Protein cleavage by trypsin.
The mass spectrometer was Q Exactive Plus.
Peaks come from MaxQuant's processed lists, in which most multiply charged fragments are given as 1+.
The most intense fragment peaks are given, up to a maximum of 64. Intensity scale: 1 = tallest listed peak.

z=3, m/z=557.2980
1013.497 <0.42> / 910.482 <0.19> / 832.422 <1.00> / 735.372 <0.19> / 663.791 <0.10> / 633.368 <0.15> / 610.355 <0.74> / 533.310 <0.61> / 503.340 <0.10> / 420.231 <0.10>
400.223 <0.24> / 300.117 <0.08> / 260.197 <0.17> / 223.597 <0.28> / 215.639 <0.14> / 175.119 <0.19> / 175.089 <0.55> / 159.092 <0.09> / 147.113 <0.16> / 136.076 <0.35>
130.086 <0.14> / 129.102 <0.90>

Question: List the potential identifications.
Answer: DGKVPIVEPSDLC[Carbamidomethyl]LK (confident, 99%)

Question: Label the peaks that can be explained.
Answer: y1 at 147.113 | y2 at 260.197 | y3 at 420.231 | y4 at 533.310 | y6 at 735.372 | y7 at 832.422 | b4 at 400.223 | b6 at 610.355 | y1-18 at 129.102 | y1-17 at 130.086 | int PSD at 300.117

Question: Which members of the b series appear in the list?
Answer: b4 and b6.

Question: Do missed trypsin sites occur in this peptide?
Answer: The peptide has 1, after K3.

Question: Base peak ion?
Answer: m/z 832.422 is due to y7, that is, the last 7 residues (PSDLCLK), charge 1+.

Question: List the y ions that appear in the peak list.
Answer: y1, y2, y3, y4, y6 and y7.